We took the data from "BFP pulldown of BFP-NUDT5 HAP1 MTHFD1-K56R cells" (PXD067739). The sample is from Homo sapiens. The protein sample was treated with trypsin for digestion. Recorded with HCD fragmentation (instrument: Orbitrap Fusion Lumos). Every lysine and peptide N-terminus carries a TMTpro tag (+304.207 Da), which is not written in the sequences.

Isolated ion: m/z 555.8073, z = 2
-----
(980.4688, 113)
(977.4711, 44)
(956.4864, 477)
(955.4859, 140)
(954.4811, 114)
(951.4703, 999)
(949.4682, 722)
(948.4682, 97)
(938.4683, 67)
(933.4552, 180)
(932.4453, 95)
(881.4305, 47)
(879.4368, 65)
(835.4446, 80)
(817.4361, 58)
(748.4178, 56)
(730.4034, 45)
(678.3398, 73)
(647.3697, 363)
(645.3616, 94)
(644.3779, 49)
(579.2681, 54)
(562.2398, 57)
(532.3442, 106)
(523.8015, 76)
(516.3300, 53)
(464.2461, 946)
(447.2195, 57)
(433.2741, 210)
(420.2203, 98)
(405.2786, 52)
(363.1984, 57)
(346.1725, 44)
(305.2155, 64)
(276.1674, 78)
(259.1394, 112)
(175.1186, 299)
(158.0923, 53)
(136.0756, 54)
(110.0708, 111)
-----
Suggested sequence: QVDTSTR, very strong
Molecular formula: C39[13C]7H80N12[15N]2O17
Precursor mass error: -0.1 ppm
Intensity explained: 44%
Neutral mass: 1109.600 Da
Cleavage: one end was not made by the enzyme
Identified fragments: 175.1186 -> y(1) +R | 276.1674 -> y(2) +T | 363.1984 -> y(3) +S | 464.2461 -> y(4) +T | 579.2681 -> y(5) +D | 678.3398 -> y(6) +V | 433.2741 -> b(1) +Q | 532.3442 -> b(2) +V | 647.3697 -> b(3) +D | 748.4178 -> b(4) +T | 835.4446 -> b(5) +S | 158.0923 -> y(1)-NH3 | 259.1394 -> y(2)-NH3 | 346.1725 -> y(3)-NH3 | 447.2195 -> y(4)-NH3 | 562.2398 -> y(5)-NH3 | 730.4034 -> b(4)-H2O | 817.4361 -> b(5)-H2O | 405.2786 -> a(1) | 305.2155 -> tag ion